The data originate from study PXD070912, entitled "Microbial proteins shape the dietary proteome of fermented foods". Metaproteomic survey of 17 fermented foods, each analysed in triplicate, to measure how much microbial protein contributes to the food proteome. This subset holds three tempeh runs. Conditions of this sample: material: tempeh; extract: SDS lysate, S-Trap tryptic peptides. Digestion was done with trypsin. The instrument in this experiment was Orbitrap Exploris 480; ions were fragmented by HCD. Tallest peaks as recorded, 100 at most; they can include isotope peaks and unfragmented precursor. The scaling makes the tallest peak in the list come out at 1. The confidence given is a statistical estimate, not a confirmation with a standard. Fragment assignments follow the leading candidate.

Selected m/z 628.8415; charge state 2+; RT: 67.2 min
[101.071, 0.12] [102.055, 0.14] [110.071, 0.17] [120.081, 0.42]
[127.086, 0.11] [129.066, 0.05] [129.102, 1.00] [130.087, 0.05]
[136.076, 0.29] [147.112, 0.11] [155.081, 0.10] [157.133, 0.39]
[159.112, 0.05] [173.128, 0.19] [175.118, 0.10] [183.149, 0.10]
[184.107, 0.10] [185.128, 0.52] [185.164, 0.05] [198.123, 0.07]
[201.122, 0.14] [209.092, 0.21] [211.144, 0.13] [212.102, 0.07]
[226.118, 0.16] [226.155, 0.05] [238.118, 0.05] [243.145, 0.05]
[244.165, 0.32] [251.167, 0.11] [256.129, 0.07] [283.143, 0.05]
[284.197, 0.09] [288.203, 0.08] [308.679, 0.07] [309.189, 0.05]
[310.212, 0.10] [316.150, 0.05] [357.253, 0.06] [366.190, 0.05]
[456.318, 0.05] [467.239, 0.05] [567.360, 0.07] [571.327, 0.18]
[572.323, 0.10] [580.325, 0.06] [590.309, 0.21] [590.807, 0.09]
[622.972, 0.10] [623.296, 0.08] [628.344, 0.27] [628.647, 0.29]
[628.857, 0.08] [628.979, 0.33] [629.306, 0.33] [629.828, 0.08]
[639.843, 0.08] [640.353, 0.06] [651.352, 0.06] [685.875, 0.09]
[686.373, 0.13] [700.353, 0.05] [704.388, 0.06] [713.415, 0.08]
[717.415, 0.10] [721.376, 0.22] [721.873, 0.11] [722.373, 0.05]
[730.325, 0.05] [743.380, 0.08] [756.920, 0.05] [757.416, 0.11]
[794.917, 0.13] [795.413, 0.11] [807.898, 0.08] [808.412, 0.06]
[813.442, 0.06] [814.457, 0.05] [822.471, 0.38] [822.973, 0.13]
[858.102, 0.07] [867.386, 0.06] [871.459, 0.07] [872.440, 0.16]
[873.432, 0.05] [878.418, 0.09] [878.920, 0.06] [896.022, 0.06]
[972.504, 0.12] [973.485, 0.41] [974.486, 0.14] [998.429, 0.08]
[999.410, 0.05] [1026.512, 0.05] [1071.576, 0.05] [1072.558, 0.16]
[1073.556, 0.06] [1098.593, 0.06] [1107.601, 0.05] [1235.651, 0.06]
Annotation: y1 = 147.112; y2 = 244.165; y3 = 357.253; y4 = 456.318; y6 = 686.373; y7 = 757.416; y8 = 872.440; y9 = 973.485; y10 = 1072.558; b2 = 185.128; b3 = 284.197; y1-H2O = 129.102; y1-NH3 = 130.087; y2-H2O = 226.155; a2 = 157.133; int VIP = 310.212; int VTD = 316.150; y9 iso1 = 974.486; y10 iso1 = 1073.556
Possible identities:
1) ALVTDADN[Deamidated]VIPK | confident, 98%
Modifications: deamidation on N8 | Formula: C55H93N13O20 | Theoretical neutral mass: 1255.6660 Da | Share of listed intensity explained: 31% | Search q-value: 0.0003 | Neutral mass: 1255.668 Da